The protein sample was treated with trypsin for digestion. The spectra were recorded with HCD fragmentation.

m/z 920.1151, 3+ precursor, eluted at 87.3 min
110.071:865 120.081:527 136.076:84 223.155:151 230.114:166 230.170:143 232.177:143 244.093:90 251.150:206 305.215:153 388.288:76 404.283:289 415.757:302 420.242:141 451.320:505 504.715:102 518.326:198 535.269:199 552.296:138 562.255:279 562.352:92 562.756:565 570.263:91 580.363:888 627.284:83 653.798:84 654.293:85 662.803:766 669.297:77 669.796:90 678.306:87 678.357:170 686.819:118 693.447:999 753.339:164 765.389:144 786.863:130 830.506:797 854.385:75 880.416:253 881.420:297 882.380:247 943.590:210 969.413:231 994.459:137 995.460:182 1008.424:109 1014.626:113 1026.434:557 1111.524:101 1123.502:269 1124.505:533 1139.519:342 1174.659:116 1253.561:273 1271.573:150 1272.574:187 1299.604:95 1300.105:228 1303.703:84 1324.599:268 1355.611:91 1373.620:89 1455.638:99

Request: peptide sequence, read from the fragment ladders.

The precursor, m/z 920.1151 with charge state 3+, has neutral mass 2757.323 Da.

y ions: C-terminus first, starting mass water plus a proton (19.018):
y1 451.320: +432.302 = K(+304.21)
y2 580.363: +129.043 = E
y3 693.447: +113.084 = L/I
y4 830.506: +137.059 = H
y5 943.590: +113.084 = L/I
y6 1014.626: +71.036 = A
y7 1174.659: +160.033 = C(+57.02)
y8 1303.703: +129.044 = E
Final y -> MH+: 1454.63 = a stretch of undetermined residues

b ladder (N-terminus first), start = proton (1.007):
b1 420.242: +419.235 = D with the terminal +304.21
b2 535.269: +115.027 = D
b? 753.339: +218.070 = possibly A + M(+15.99), or M + S (order not shown)
b? 882.380: +129.041 = E
b? 969.413: +87.033 = S
b? 1026.434: +57.021 = G
b? 1139.519: +113.085 = L/I
b? 1253.561: +114.042 = N
b? 1324.599: +71.038 = A
b? 1455.638: +131.039 = M

Result: [TMTpro]-DD{218.070}ESGLNAMEC[Carbamidomethyl]ALHLEK[TMTpro], incomplete where a mass is shown. L stands for leucine or isoleucine, which have the same mass.

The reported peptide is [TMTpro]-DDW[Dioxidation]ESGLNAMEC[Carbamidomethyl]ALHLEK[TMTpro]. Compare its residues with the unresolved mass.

The gap of 218.070 is W[Dioxidation], calculated 218.069.
The peptide's calculated mass is 2757.324 Da.

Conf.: 90%
Peak assignments: 110.071 [immonium H], 223.155 [LH-28 internal], 251.150 [LH internal], 305.215 [cleaved tag], 415.757 [y4^2+], 420.242 [b1], 451.320 [y1], 535.269 [b2], 562.352 [y2-18], 580.363 [y2], 693.447 [y3], 753.339 [b3], 830.506 [y4], 854.385 [a4], 882.380 [b4], 943.590 [y5], 969.413 [b5], 1008.424 [b6-18], 1014.626 [y6], 1026.434 [b6], 1111.524 [a7], 1139.519 [b7], 1174.659 [y7], 1253.561 [b8], 1303.703 [y8], 1324.599 [b9], 1455.638 [b10]